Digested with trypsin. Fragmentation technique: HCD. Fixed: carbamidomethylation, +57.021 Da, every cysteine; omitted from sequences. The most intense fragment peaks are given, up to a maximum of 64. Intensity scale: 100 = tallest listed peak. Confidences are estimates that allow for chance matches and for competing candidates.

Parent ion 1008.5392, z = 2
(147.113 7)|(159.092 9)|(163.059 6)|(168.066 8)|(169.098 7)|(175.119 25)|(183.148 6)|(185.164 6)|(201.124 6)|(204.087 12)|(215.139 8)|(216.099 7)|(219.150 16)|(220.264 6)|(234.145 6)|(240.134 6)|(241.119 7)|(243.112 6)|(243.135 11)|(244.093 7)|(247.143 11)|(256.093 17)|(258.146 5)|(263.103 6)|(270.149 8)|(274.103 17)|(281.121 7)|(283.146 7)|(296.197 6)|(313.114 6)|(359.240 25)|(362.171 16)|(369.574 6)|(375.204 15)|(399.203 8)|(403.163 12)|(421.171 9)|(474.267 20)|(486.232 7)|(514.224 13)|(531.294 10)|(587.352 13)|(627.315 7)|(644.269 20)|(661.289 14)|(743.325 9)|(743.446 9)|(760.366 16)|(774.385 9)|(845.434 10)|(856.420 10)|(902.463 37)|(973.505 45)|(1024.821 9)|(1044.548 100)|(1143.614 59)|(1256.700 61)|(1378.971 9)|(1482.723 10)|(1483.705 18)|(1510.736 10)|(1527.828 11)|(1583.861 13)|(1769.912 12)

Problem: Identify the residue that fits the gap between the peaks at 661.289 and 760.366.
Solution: Observed difference: 99.077. Matching residue: valine (V). Residue mass: 99.068.

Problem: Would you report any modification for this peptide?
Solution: No, none.

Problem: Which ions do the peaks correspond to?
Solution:
  175.119 y1
  216.099 int AGS
  219.150 a2
  244.093 int DAG
  247.143 b2
  359.240 y3
  362.171 b3
  474.267 y4
  531.294 y5
  644.269 b7-17
  661.289 b7
  743.325 b8-17
  760.366 b8
  845.434 y8
  856.420 b9-17
  902.463 y9
  973.505 y10
  1044.548 y11
  1143.614 y12
  1256.700 y13
  1583.861 y17
  1769.912 y19

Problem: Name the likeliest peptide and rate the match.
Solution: FVDAGGNVLVAAGSNIGDALR - 90%

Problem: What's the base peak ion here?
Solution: m/z 1044.548 is due to y11, that is, the last 11 residues (AAGSNIGDALR), charge 1+.

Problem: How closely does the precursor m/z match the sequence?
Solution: Theoretical m/z 1008.5291; mass error +10.0 ppm.